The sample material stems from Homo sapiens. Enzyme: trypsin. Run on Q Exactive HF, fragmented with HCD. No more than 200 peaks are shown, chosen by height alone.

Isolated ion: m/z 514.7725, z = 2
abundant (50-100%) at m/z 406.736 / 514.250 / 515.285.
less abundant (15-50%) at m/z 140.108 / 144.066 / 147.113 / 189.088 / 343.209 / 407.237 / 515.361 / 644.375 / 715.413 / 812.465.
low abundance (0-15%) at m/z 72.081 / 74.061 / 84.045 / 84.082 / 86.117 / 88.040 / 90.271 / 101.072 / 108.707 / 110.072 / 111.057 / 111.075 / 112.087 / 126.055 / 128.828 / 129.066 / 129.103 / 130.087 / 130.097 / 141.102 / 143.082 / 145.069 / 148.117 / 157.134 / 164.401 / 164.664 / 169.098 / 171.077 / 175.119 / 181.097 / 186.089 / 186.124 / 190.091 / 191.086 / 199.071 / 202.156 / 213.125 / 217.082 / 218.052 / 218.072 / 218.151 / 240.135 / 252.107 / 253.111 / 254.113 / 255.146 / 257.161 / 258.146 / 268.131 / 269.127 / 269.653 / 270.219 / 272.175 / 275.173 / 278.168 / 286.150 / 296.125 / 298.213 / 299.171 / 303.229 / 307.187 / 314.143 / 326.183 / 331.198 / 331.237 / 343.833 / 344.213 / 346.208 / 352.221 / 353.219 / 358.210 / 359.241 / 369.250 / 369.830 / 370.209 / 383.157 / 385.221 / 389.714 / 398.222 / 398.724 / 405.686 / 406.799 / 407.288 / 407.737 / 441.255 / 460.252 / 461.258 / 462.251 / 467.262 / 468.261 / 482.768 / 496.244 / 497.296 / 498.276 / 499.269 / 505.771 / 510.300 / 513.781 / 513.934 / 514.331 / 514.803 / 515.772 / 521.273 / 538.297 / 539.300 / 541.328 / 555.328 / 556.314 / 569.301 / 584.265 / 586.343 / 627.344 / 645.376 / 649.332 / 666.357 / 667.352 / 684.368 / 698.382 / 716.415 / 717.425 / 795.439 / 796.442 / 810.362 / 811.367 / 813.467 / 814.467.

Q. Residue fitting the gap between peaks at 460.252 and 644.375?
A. The residue mass of lysine (K) with propionylation is 184.121, which matches the gap of 184.123.

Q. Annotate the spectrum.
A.
| m/z | ion |
|---|---|
| 147.113 | y(1) |
| 275.173 | y(2) |
| 346.208 | y(3) |
| 460.252 | y(4) |
| 644.375 | y(5) |
| 715.413 | y(6) |
| 358.210 | y(6)++ |
| 812.465 | y(7) |
| 406.736 | y(7)++ |
| 217.082 | b(2) |
| 129.103 | y(1)-H2O |
| 130.087 | y(1)-NH3 |
| 257.161 | y(2)-H2O |
| 258.146 | y(2)-NH3 |
| 627.344 | y(5)-NH3 |
| 698.382 | y(6)-NH3 |
| 795.439 | y(7)-NH3 |
| 398.222 | y(7)-NH3++ |
| 199.071 | b(2)-H2O |
| 296.125 | b(3)-H2O |
| 88.040 | a(1) |
| 189.088 | a(2) |
| 505.771 | prec-H2O++ |
| 141.102 | int(PA-CO) |
| 169.098 | int(PA) |
| 186.089 | int(NA) |
| 299.171 | int(K[+56.0262]N) |
| 353.219 | int(PAK[+56.0262]) |
| 370.209 | int(AK[+56.0262]N) |
| 467.262 | int(PAK[+56.0262]N) |
| 538.297 | int(PAK[+56.0262]NA) |
| 666.357 | int(PAK[+56.0262]NAQ) |
| 74.061 | immonium T |
| 84.045 | immonium Q-NH3 |
| 84.082 | immonium K-NH3 |
| 101.072 | immonium Q |
| 148.117 | y(1) 13C |
| 190.091 | a(2) 13C |
| 398.724 | y(7)-NH3++ 13C |
| 407.237 | y(7)++ 13C |
| 407.737 | y(7)++ 13C2 |
| 461.258 | y(4) 13C |
| 468.261 | int(PAK[+56.0262]N) 13C |
| 539.300 | int(PAK[+56.0262]NA) 13C |
| 645.376 | y(5) 13C |
| 716.415 | y(6) 13C |
| 717.425 | y(6) 13C2 |
| 796.442 | y(7)-NH3 13C |
| 813.467 | y(7) 13C |
| 814.467 | y(7) 13C2 |

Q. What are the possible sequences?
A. DTPAK[+56.0262]NAQK, probable

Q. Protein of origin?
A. Nucleophosmin (NPM1, P06748), residues 198 to 206.